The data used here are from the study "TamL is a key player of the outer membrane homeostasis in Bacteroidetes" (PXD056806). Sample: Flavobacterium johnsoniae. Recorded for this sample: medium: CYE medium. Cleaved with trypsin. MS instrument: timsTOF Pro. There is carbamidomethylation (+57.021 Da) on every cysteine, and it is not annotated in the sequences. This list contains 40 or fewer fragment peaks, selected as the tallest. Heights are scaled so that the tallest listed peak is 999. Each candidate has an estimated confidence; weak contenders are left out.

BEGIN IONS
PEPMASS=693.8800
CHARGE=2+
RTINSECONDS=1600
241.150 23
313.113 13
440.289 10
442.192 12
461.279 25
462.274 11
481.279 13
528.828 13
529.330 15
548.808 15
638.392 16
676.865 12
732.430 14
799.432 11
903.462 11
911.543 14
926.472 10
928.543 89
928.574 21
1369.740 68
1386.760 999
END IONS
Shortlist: {"NSEKPVTAVLGGSK": "90%"}
Modifications: none
Molecular formula: C59H103N17O21
Theoretical neutral mass: 1385.7514 Da
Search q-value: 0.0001
Source protein: Phosphoglycerate kinase (pgk, A0A1M6PP41)
Neutral mass: 1385.745 Da
Peak labels: 461.279: y5; 732.430: y8; 928.543: y10; 528.828: y11++; 548.808: b11++; 313.113: b3-H2O; 442.192: b4-NH3; 1386.760: precursor; 529.330: y11++ isotope